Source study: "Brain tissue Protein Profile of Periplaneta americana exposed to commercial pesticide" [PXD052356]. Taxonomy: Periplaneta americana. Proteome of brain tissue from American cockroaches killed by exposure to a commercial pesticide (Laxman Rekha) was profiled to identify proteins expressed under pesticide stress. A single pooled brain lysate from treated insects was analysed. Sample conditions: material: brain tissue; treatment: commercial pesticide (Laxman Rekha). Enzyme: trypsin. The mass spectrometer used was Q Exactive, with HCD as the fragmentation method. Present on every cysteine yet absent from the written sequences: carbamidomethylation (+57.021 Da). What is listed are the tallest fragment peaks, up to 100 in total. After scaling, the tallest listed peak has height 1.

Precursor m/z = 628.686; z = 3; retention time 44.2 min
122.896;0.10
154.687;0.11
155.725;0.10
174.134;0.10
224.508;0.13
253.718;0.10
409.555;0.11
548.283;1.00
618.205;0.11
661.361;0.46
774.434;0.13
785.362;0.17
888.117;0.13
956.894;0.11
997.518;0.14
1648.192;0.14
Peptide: IAGVEEADLVLLIGTNTR - 90%
Mods: none; Molecular formula: C82H142N22O28; Share of listed intensity explained: 60%; Cleavages seen: 5 of 17; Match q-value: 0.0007; Species: Periplaneta americana; Neutral mass: 1883.036 Da; Order not shown by the fragments: I1-D8, L9-V10, G14-R18
Interpreted peaks: 548.28 (y5), 661.36 (y6), 774.43 (y7), 785.36 (b8), 997.52 (b10)